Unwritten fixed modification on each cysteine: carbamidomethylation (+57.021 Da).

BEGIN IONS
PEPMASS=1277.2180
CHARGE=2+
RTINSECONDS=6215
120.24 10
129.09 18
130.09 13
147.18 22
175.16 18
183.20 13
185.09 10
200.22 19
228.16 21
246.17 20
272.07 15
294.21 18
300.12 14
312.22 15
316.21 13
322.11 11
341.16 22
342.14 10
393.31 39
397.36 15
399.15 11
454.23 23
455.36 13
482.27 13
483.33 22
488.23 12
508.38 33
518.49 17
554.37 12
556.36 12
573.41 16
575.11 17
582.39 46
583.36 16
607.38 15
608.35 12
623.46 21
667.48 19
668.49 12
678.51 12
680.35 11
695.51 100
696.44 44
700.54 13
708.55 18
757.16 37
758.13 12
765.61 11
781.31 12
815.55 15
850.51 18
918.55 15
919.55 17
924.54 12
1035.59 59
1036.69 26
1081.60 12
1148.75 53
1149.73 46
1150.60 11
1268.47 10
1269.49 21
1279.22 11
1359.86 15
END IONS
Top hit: RGGIVVLPQDLPITAVSETVDFVK (prob. 99%)
Molecular formula: C116H193N29O35
Calculated mass: 2552.4214 Da
Precursor error: +0.0 ppm
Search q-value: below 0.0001
Stretches of unproven order: R1-V5, P8-D10, I13-V16, S17-E18
What each peak is:
695.51: b7
1035.59: b10
1148.75: b11
1149.73: b11 M+1
582.39: b6
696.44: b7 M+1
393.31: y3
757.16: b15-H2O 2+
508.38: y4
1036.69: b10 M+1
483.33: b5
147.18: y1
623.46: b12 2+
228.16: y2-H2O
246.17: y2
667.48: a7
129.09: a1 or y1-H2O
708.55: y6
583.36: b6 M+1
607.38: y5
815.55: b16 2+
678.51: b7-NH3
924.54: y8
554.37: a6
120.24: Imm-F
1268.47: p-H2O 2+

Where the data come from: Organism: Mycolicibacterium smegmatis. The sample: material: whole cells; medium: Middlebrook 7H9; time: mid-exponential phase (OD600 0.8); genotype: nagA deletion mutant. The digest was prepared with trypsin. Instrument: Orbitrap Fusion. Low-resolution MS/MS; allow 0.5 m/z on fragment masses.